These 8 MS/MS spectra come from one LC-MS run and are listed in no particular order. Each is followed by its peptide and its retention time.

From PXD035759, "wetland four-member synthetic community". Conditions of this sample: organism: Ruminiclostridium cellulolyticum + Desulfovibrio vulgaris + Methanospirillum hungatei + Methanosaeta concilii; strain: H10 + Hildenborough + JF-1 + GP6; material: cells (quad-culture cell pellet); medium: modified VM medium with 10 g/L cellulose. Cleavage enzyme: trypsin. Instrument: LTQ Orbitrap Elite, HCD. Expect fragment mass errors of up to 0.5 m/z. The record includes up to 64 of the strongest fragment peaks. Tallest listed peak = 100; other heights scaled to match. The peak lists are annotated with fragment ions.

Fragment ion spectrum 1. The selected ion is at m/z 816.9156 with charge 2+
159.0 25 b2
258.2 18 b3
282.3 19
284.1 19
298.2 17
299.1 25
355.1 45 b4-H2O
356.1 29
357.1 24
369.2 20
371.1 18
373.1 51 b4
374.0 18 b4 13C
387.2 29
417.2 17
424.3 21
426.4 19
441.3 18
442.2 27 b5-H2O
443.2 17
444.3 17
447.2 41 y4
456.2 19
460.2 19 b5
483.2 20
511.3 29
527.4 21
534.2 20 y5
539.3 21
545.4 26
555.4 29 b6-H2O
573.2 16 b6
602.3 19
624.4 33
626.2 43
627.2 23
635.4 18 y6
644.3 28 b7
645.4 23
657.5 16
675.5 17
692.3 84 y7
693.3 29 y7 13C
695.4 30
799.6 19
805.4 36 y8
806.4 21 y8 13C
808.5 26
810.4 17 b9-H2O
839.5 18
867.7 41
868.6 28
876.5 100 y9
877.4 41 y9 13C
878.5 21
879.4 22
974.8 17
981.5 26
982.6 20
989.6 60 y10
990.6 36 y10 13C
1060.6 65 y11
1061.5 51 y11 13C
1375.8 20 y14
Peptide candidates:
- TGVDSLAIAIGTSHGAY | 99%
RT (min): 45.9

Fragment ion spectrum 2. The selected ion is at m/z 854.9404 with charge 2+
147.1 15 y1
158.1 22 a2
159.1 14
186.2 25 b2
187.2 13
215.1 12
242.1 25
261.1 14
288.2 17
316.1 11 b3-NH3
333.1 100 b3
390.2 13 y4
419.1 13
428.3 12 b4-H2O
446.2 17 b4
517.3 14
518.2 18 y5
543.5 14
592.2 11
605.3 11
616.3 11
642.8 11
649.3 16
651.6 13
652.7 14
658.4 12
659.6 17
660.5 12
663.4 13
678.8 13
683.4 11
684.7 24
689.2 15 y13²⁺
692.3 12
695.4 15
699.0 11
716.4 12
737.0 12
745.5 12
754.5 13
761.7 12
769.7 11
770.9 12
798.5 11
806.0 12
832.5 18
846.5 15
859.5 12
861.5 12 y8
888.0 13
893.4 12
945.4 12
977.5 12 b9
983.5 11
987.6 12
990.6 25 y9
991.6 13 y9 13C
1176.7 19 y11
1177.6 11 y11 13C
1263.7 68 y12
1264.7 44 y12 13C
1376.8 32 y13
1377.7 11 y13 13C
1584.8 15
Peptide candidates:
- NAFISSVEETLKAGDK | 99%
RT (min): 47.9

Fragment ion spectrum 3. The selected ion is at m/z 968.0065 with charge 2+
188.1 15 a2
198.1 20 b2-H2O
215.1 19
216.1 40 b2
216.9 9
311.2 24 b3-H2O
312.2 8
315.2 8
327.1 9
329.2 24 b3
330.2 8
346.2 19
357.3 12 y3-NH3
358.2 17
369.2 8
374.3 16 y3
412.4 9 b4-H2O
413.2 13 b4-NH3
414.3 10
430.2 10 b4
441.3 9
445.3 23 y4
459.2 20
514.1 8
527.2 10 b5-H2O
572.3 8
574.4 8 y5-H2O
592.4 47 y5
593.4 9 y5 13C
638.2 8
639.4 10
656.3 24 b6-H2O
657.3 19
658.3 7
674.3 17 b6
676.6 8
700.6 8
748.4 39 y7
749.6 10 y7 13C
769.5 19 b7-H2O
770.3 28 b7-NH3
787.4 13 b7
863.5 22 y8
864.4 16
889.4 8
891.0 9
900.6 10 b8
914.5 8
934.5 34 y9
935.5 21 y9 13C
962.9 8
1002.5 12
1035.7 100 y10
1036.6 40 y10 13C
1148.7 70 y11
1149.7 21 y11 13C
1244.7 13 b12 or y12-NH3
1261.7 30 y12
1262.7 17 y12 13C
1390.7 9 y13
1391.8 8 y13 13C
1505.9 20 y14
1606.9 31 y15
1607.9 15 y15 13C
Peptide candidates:
- NTITDELITADGVFANIK | 99%
RT (min): 52.1

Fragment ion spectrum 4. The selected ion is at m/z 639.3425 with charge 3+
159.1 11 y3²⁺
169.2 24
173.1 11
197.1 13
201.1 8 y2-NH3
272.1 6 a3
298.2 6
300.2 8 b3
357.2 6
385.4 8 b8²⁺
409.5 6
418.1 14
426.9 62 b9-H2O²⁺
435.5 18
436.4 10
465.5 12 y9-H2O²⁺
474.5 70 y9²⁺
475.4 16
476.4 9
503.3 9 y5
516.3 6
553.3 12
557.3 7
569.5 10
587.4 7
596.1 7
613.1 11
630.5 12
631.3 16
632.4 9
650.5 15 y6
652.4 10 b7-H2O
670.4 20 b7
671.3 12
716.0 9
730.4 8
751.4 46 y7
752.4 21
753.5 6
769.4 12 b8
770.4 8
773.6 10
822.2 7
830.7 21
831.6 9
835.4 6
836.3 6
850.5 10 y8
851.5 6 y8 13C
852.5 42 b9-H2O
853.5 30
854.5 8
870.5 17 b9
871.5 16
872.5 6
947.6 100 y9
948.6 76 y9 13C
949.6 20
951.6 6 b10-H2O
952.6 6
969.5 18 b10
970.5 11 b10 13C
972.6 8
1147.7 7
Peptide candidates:
- NGKPGDTVTVPVTFADVAK | 99%
RT (min): 37.2

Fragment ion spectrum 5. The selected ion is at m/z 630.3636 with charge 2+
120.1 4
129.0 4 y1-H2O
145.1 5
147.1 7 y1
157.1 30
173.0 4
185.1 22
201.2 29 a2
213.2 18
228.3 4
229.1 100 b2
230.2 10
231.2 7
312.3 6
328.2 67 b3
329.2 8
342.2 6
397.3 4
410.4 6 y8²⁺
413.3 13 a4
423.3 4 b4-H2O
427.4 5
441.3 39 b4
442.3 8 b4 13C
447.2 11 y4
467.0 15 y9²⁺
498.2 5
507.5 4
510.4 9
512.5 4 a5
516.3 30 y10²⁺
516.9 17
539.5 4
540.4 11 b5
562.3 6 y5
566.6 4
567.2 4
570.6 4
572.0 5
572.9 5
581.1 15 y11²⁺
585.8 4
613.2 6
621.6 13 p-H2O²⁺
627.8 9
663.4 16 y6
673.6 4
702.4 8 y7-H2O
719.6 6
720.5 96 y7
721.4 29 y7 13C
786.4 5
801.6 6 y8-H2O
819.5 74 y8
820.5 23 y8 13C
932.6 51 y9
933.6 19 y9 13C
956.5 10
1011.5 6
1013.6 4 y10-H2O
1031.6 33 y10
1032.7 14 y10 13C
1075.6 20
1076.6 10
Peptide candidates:
- VEVLVGTDATKK | 99%
RT (min): 27.4

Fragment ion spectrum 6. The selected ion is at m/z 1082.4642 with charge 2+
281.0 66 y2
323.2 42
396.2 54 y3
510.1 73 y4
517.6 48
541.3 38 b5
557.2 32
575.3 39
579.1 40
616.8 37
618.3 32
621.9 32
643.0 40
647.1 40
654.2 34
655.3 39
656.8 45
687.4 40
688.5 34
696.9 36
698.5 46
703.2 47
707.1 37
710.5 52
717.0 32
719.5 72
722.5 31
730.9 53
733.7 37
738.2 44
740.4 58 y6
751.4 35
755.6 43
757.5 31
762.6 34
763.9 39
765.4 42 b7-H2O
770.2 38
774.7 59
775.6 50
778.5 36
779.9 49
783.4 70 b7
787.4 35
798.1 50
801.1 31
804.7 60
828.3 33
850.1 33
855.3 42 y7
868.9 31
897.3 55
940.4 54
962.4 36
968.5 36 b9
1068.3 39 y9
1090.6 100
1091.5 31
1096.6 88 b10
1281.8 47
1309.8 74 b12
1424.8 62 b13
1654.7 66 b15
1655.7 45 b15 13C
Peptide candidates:
- NGRVNIENAQNVDTENDM[+15.9949]D | 99%
RT (min): 21.1

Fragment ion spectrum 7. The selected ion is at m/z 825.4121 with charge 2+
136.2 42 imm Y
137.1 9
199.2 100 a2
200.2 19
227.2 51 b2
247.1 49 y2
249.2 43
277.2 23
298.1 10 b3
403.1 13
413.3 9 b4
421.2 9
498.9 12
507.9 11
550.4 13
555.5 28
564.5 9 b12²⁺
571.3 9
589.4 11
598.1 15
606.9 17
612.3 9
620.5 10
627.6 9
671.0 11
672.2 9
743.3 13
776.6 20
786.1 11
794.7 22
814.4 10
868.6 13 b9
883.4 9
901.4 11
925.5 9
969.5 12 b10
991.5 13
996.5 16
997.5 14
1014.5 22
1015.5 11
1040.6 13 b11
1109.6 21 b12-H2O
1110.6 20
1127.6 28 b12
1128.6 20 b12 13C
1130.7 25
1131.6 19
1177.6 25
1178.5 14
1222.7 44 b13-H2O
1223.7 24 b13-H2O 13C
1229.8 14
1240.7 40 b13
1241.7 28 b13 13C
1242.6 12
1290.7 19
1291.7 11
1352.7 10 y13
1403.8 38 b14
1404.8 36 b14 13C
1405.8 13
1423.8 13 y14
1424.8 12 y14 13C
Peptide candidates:
- LIADGGFGHTASLYID | 99%
RT (min): 45.7

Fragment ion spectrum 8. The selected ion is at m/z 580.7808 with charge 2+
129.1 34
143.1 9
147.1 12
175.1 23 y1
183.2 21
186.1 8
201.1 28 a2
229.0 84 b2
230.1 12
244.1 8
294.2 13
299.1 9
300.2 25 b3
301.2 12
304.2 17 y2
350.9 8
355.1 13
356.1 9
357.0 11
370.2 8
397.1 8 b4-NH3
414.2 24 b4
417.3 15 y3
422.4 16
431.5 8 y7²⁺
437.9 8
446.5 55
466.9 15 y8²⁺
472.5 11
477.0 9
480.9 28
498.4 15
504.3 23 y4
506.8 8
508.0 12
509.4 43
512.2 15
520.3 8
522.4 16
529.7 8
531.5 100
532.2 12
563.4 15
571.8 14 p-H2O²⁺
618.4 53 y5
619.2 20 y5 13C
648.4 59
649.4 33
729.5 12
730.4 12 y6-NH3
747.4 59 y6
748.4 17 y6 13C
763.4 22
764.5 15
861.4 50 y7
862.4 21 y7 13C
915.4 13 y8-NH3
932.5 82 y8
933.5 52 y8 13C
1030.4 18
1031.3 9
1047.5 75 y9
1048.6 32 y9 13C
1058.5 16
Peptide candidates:
- IDANENSLER | 99%
RT (min): 15.0